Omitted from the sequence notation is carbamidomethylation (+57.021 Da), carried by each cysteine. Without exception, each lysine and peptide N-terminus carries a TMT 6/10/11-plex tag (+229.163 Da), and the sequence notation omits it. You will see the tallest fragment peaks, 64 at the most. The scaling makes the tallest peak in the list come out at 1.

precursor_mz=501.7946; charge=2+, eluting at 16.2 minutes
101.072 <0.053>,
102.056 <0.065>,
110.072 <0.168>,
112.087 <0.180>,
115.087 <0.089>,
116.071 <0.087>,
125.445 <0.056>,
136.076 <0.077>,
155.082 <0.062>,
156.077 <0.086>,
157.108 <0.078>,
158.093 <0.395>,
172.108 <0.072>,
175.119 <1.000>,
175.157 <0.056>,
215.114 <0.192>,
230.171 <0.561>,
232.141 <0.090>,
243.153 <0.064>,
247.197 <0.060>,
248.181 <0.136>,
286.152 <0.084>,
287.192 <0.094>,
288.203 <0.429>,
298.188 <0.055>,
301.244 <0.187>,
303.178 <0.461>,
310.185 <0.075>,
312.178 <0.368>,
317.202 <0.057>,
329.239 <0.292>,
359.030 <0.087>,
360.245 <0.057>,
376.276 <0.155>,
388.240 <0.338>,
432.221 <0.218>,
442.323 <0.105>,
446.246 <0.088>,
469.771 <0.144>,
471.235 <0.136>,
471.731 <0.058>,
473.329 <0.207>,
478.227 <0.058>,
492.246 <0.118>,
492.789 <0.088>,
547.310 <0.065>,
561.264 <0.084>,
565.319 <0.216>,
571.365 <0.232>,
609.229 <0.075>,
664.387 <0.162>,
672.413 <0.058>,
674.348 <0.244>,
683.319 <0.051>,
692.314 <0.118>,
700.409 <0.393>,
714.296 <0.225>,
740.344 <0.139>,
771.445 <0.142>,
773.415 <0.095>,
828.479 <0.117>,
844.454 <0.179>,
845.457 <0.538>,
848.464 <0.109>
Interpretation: VIEEAGR
Chance of being right: 99%
Chemical formula: C40[13C]4H76N11[15N]O14; Bond coverage: 6 of 6; Residues the ladder does not order: none
Annotation: 175.119 (y1), 232.141 (y2), 303.178 (y3), 432.221 (y4), 561.264 (y5), 674.348 (y6), 329.239 (b1), 442.323 (b2), 571.365 (b3), 700.409 (b4), 771.445 (b5), 157.108 (y1-H2O), 158.093 (y1-NH3), 215.114 (y2-NH3), 286.152 (y3-NH3), 301.244 (a1), 672.413 (a4), 492.789 (precursor-H2O 2+), 102.056 (Imm-E), 112.087 (Imm-R-NH3), 230.171 (tag ion)

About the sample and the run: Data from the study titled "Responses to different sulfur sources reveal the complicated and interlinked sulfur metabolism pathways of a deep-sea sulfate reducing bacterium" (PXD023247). Species: Oceanidesulfovibrio marinus. Conditions of this sample: run type: fraction series; strain: CS1; material: cells. The peptides result from digestion with trypsin. How were the spectra acquired? On Q Exactive Plus, using HCD.